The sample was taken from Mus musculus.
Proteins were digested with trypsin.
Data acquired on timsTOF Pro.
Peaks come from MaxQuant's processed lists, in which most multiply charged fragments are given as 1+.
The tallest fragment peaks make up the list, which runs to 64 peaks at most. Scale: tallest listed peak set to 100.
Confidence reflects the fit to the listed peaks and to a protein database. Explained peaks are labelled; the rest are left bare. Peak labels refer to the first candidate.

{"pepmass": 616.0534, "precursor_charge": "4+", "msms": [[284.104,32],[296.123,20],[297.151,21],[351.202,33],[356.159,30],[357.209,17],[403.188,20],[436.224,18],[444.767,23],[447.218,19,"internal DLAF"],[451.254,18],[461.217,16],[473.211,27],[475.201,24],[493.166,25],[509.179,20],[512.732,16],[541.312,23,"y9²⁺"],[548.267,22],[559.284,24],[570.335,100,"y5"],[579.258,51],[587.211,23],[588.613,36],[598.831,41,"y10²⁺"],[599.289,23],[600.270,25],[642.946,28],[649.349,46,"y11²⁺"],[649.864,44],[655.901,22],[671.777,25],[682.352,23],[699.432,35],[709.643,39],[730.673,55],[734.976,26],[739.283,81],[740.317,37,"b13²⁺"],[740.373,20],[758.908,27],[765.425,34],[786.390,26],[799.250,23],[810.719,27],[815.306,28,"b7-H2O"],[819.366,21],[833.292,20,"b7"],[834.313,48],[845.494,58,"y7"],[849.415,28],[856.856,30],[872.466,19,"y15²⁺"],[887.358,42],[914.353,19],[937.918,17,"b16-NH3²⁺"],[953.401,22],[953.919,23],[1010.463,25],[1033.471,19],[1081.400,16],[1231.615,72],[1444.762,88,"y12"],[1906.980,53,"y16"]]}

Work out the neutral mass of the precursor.
First m/z − 1.00728, then × 4: 2460.184 Da.

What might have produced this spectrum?
NESSHYDLAFTDVHFKPGQIR (very high, 99%)

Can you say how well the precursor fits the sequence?
The computed m/z is 616.0528; the error is therefore +0.9 ppm.

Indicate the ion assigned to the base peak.
Ion: y5. m/z: 570.335. Corresponds to the last 5 residues (PGQIR), charge 1+.

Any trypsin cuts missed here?
No.